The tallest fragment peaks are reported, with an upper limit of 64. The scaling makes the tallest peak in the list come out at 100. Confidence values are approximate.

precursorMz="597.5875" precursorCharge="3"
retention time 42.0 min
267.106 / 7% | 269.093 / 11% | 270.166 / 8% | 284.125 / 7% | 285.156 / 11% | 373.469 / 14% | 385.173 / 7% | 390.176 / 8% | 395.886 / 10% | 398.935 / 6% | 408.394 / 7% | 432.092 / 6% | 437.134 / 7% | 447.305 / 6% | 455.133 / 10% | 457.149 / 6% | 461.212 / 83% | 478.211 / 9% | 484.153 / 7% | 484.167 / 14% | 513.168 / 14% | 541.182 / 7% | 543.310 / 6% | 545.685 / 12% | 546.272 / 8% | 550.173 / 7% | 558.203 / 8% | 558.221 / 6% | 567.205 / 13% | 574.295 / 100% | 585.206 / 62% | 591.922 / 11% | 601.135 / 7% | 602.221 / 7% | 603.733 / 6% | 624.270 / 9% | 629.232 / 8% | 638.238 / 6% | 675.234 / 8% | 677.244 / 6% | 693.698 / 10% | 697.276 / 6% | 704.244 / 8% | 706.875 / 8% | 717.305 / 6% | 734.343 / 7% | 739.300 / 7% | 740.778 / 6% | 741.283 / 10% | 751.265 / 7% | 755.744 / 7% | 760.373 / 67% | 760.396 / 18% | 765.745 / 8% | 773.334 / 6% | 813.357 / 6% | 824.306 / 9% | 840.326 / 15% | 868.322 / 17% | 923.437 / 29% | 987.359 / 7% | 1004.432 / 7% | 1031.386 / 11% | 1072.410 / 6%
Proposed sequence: GHC(+57.02)ETPGEYWLGNDR (0.90)
Theoretical neutral mass: 1789.7478 Da
Peak assignments:
284.125 → internal PGE
285.156 → internal LGN
385.173 → internal ETPG
461.212 → y_4
484.167 → b_4
567.205 → b_5-H2O
574.295 → y_5
585.206 → b_5
591.922 → precursor-NH3^3
760.373 → y_6
840.326 → a_8
868.322 → b_8
923.437 → y_7
1031.386 → b_9

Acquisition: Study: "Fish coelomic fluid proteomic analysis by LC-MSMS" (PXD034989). The enzyme used for digestion was trypsin. MS used: timsTOF Pro.